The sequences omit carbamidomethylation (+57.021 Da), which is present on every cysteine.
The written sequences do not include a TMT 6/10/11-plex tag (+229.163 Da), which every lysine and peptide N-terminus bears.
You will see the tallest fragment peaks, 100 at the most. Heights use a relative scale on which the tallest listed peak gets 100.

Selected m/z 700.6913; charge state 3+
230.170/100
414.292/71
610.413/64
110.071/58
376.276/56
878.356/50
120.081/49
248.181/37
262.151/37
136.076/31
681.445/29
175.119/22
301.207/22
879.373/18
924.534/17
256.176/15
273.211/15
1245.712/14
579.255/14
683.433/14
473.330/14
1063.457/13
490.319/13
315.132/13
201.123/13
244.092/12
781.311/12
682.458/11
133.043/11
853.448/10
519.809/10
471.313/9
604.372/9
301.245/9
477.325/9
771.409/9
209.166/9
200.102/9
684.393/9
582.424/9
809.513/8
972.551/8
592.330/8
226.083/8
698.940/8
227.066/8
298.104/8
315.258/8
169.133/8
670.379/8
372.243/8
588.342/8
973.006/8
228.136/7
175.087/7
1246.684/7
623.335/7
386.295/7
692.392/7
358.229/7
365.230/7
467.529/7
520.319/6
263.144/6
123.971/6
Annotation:
175.119 → y1
262.151 → y2
579.255 → y4
781.311 → y6
878.356 → y7
1063.457 → y9
301.207 → b1
414.292 → b2
610.413 → b4
681.445 → b5
809.513 → b6
924.534 → b7
273.211 → a1
386.295 → a2
315.132 → internal AQD
230.170 → whole tag
What it could be:
1) AIPVAQDLNAPSDW[Oxidation]DSR 75%
Neutral mass: 2099.052 Da

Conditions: The sample was sourced from Homo sapiens. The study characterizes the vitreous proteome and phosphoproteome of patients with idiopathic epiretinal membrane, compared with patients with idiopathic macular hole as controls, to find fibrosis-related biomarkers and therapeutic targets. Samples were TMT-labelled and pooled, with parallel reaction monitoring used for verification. Recorded for this sample: material: vitreous humor. Cleaved with trypsin. Data were collected with HCD fragmentation on Orbitrap Exploris 480.